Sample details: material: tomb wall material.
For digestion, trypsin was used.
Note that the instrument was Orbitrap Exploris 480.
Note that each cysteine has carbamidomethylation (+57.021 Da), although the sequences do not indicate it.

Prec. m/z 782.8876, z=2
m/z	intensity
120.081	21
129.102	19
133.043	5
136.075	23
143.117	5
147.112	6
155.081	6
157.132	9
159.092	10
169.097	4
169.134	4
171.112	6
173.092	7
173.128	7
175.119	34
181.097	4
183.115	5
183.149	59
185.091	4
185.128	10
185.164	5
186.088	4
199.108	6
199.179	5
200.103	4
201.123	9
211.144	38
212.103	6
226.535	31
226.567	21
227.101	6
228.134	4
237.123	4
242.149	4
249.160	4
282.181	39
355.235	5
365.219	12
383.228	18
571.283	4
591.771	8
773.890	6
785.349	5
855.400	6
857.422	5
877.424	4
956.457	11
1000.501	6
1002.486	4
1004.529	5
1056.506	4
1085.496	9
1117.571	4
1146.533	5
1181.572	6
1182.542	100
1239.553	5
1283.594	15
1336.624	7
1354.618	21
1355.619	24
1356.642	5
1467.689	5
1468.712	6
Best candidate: PLATPETYSAMLDR
ID confidence: 99%
Chemical formula: C68H109N17O23S; Precursor mass error: +0.2 ppm; Backbone bonds with an ion: 7 of 13; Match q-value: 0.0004; Residues the ladder does not order: P1-L2, Y8-D13
Fragment assignments:
| m/z | ion |
|---|---|
| 136.075 | immonium Y |
| 155.081 | int(AT-H2O) |
| 157.132 | int(LA-CO) |
| 171.112 | int(TP-CO) |
| 173.092 | int(AT) |
| 175.119 | y1 |
| 181.097 | int(TP-H2O) |
| 183.149 | a2 |
| 185.128 | int(LA) |
| 199.108 | int(TP) |
| 211.144 | b2 |
| 227.101 | int(PE) |
| 282.181 | b3 |
| 355.235 | a4 |
| 365.219 | b4-H2O |
| 383.228 | b4 |
| 591.771 | y10²⁺ |
| 773.890 | parent-H2O²⁺ |
| 855.400 | y7 |
| 956.457 | y8 |
| 1085.496 | y9 |
| 1182.542 | y10 |
| 1283.594 | y11 |
| 1336.624 | y12-H2O |
| 1354.618 | y12 |
| 1355.619 | y12 iso1 |